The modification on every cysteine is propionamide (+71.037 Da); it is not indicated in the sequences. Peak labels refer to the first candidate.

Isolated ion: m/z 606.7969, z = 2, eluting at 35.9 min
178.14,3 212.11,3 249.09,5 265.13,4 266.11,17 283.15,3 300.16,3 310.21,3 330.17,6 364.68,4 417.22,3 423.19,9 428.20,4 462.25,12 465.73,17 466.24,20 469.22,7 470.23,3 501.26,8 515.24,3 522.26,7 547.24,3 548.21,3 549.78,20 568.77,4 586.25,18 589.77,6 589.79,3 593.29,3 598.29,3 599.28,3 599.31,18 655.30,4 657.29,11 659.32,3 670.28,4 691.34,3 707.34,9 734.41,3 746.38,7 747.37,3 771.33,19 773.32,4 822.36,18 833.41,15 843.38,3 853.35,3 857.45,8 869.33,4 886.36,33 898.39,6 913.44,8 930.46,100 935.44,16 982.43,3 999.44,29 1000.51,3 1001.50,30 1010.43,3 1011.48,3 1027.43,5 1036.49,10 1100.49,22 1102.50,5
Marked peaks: 930.46 = y(7), 1001.50 = y(8), 549.78 = y(9)^2, 466.24 = y(7)^2 isotope, 599.31 = y(4), 266.11 = b(3)-NH3, 465.73 = y(7)^2, 833.41 = y(6), 462.25 = y(3), 913.44 = y(7)-NH3, 746.38 = y(5), 469.22 = b(8)^2, 265.13 = b(3)-H2O, 655.30 = int. PSFHW, 212.11 = b(2), 598.29 = precursor-NH3^2
Rank 1: NPAPSFHWTR (confident, 99%)
PTMs: none
Formula: C56H77N17O14
Mass error: -3.6 ppm
Bonds covered: 8 of 9
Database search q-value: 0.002
From protein: Neurofascin (NFASC, O94856)
Species: Homo sapiens
Measured neutral mass: 1211.579 Da

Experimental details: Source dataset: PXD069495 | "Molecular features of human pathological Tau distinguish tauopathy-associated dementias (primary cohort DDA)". The sample under study is from Homo sapiens. Sample conditions: material: cerebral cortex; clinical group: Alzheimer disease; extract: sarkosyl-insoluble fraction. The digestion used trypsin. For these measurements the instrument was timsTOF Pro.